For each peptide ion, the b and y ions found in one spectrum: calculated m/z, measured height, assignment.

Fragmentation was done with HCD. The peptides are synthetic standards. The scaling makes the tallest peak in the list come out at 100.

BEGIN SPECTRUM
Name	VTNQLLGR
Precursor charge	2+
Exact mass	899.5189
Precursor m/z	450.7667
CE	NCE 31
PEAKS
* 801.458,49 = y7
* 700.410,100 = y6
* 586.367,32 = y5
* 458.309,43 = y4
* 443.225,2 = b4
* 401.233,2 = y7++
* 350.709,2 = y6++
* 345.224,40 = y3
* 315.166,2 = b3
* 232.140,26 = y2
* 201.123,18 = b2
* 175.119,6 = y1
END SPECTRUM

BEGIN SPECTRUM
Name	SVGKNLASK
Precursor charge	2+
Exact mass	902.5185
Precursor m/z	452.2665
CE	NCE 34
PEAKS
* 816.494,2 = y8
* 757.420,1 = b8
* 717.425,100 = y7
* 670.388,5 = b7
* 660.404,7 = y6
* 599.351,5 = b6
* 532.309,26 = y5
* 486.267,4 = b5
* 418.266,10 = y4
* 408.751,16 = y8++
* 372.224,1 = b4
* 359.216,29 = y7++
* 330.706,3 = y6++
* 305.182,13 = y3
* 244.129,2 = b3
* 234.145,23 = y2
* 187.108,24 = b2
* 147.113,20 = y1
END SPECTRUM

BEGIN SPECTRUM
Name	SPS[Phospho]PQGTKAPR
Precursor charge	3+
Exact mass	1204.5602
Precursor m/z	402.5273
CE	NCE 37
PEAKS
* 757.432,41 = y7
* 629.373,100 = y6
* 572.352,17 = y5
* 471.304,23 = y4
* 427.746,45 = y8++
* 343.209,69 = y3
* 272.172,47 = y2
* 185.092,32 = b2
* 175.119,45 = y1
END SPECTRUM

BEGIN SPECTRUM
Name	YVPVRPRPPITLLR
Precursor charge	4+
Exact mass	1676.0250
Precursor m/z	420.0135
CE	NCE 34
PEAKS
* 809.524,2 = y7
* 712.472,2 = y6
* 615.419,1 = y5
* 531.843,5 = y9++
* 505.328,15 = y13+++
* 502.335,7 = y4
* 472.305,100 = y12+++
* 439.954,1 = y11+++
* 405.266,3 = y7++
* 401.287,2 = y3
* 288.203,1 = y2
* 263.139,2 = b2
* 175.119,7 = y1
END SPECTRUM

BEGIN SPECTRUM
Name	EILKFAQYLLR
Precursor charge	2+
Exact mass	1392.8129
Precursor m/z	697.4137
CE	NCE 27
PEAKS
* 1219.708,3 = b10
* 1151.693,13 = y9
* 1106.625,2 = b9
* 1038.609,29 = y8
* 993.540,2 = b8
* 910.515,100 = y7
* 830.477,3 = b7
* 763.446,53 = y6
* 702.419,5 = b6
* 692.409,17 = y5
* 632.892,8 = y10++
* 631.381,13 = b5
* 576.350,60 = y9++
* 564.350,10 = y4
* 519.808,40 = y8++
* 484.313,7 = b4
* 401.287,5 = y3
* 356.218,14 = b3
* 288.203,6 = y2
* 243.134,30 = b2
* 175.119,11 = y1
END SPECTRUM

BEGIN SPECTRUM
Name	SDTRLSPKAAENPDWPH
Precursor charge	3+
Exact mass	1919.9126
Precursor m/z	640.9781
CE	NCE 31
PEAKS
* 1270.639,2 = b12
* 1156.596,3 = b11
* 1036.448,7 = y9
* 1027.553,2 = b10
* 965.411,9 = y8
* 956.516,4 = b9
* 894.374,6 = y7
* 885.479,10 = b8
* 883.429,2 = b16++
* 834.902,11 = b15++
* 765.331,12 = y6
* 757.384,1 = b7
* 741.863,42 = b14++
* 684.349,2 = b13++
* 674.818,1 = y12++
* 660.331,53 = b6
* 651.289,48 = y5
* 635.823,19 = b12++
* 631.302,2 = y11++
* 582.775,1 = y10++
* 578.801,14 = b11++
* 573.299,7 = b5
* 554.236,5 = y4
* 514.280,14 = b10++
* 478.762,24 = b9++
* 460.215,7 = b4
* 443.243,5 = b8++
* 439.209,19 = y3
* 383.169,2 = y6++
* 379.196,5 = b7++
* 330.669,3 = b6++
* 326.148,11 = y5++
* 253.130,100 = y2
* 203.066,4 = b2
* 156.077,65 = y1
END SPECTRUM

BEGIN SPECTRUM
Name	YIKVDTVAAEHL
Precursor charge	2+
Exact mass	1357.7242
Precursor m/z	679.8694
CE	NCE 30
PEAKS
* 1090.578,10 = b10
* 1082.584,37 = y10
* 961.535,5 = b9
* 954.489,54 = y9
* 855.421,56 = y8
* 740.394,20 = y7
* 639.346,10 = y6
* 614.322,17 = b11++
* 598.338,12 = y11++
* 541.796,100 = y10++
* 540.278,20 = y5
* 504.318,29 = b4
* 469.241,12 = y4
* 405.250,10 = b3
* 398.203,12 = y3
* 277.155,24 = b2
* 269.161,85 = y2
* 132.102,7 = y1
END SPECTRUM

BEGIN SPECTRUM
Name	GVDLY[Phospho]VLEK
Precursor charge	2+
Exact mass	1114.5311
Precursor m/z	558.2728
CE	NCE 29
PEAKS
* 969.433,1 = b8
* 959.449,100 = y7
* 844.422,26 = y6
* 731.338,43 = y5
* 628.238,1 = b5
* 529.762,2 = y8++
* 488.308,10 = y4
* 480.228,9 = y7++
* 422.714,4 = y6++
* 389.239,9 = y3
* 385.208,1 = b4
* 276.155,7 = y2
* 272.124,18 = b3
* 157.097,29 = b2
* 147.113,5 = y1
END SPECTRUM

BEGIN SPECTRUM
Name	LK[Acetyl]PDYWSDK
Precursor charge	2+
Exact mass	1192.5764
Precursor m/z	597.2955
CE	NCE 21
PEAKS
* 910.394,100 = y7
* 698.314,2 = y5
* 540.753,5 = y8++
* 455.701,3 = y7++
* 284.197,66 = b2
END SPECTRUM

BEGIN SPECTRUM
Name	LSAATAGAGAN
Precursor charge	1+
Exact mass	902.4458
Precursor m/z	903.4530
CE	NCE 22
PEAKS
* 790.369,2 = y10
* 771.400,95 = b10
* 703.337,17 = y9
* 700.362,52 = b9
* 643.341,100 = b8
* 632.300,20 = y8
* 572.304,38 = b7
* 561.263,50 = y7
* 515.282,75 = b6
* 460.215,66 = y6
* 444.245,13 = b5
* 389.178,39 = y5
* 343.198,6 = b4
* 332.156,3 = y4
* 272.160,2 = b3
* 261.119,2 = y3
END SPECTRUM

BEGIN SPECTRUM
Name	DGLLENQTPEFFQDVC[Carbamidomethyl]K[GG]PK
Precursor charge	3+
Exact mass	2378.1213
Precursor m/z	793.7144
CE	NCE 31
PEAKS
* 1609.768,5 = y12
* 1508.720,40 = y11
* 1411.667,4 = y10
* 1282.625,14 = y9
* 1135.556,30 = y8
* 1097.511,6 = b10
* 1047.502,5 = y16++
* 990.960,5 = y15++
* 988.488,44 = y7
* 926.438,5 = y14++
* 871.416,12 = b8
* 869.417,4 = y13++
* 860.429,61 = y6
* 805.388,28 = y12++
* 770.368,7 = b7
* 754.864,57 = y11++
* 745.403,28 = y5
* 646.334,44 = y4
* 642.309,6 = b6
* 641.816,5 = y9++
* 568.282,9 = y8++
* 528.266,10 = b5
* 486.303,16 = y3
* 399.224,15 = b4
* 373.205,2 = y5++
* 286.140,100 = b3
* 244.166,39 = y2
* 173.056,10 = b2
* 147.113,7 = y1
END SPECTRUM

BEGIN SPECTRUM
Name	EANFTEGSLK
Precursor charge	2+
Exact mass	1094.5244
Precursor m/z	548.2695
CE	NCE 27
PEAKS
* 895.452,49 = y8
* 836.342,6 = b8
* 781.409,43 = y7
* 634.341,100 = y6
* 533.293,46 = y5
* 448.230,16 = y8++
* 404.250,31 = y4
* 391.208,5 = y7++
* 347.229,5 = y3
* 315.130,13 = b3
* 260.197,7 = y2
* 201.087,17 = b2
* 147.113,27 = y1
END SPECTRUM

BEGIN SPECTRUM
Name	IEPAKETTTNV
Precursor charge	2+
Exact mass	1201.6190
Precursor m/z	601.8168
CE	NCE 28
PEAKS
* 1089.542,2 = y10
* 1085.547,1 = b10
* 971.504,3 = b9
* 960.500,90 = y9
* 870.457,1 = b8
* 863.447,4 = y8
* 792.410,6 = y7
* 769.409,1 = b7
* 664.315,1 = y6
* 480.753,100 = y9++
* 333.177,3 = y3
* 243.134,47 = b2
* 232.129,10 = y2
* 118.086,2 = y1
END SPECTRUM